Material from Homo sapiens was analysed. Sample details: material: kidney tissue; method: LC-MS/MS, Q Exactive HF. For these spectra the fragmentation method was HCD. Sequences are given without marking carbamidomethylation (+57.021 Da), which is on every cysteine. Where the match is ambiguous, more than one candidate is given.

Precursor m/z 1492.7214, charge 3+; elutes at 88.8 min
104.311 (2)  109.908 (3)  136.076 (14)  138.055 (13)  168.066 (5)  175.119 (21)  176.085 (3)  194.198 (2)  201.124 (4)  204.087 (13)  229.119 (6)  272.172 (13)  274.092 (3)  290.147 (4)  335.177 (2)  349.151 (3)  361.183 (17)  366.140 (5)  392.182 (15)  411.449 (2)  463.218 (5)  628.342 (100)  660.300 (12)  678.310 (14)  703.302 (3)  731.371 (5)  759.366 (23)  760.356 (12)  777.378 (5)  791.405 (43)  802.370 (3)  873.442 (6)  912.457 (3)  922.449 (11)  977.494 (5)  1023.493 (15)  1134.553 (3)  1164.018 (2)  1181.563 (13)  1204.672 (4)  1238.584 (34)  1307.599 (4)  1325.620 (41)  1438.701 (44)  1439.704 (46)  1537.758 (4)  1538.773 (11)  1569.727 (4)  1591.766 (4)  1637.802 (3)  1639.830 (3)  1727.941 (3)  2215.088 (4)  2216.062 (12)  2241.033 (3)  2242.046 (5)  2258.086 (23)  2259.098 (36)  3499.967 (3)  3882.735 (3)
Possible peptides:
1. GIHETTFNSIM(+15.99)KCDVDIRKDLYANTVLSGGTTMYPGIADR (0.90)
Molecular formula: C192H307N53O64S3 | Monoisotopic mass: 4475.1560 Da | Explained intensity: 62% | Precursor neutral mass: 4475.142 Da
Peak labels: 136.076 -> immonium Y | 175.119 -> y1 | 201.124 -> internal SI | 229.119 -> internal DI | 290.147 -> y2 | 349.151 -> internal FNS | 361.183 -> y3 | 392.182 -> internal DLY | 463.218 -> internal DLYA | 628.342 -> y6 | 791.405 -> y7 | 912.457 -> y18++ | 922.449 -> y8 | 1023.493 -> y9 | 1181.563 -> y11 | 1238.584 -> y12 | 1307.599 -> y13-H2O | 1325.620 -> y13 | 1438.701 -> y14 | 1439.704 -> y14 isotope | 1537.758 -> y15 | 2215.088 -> y21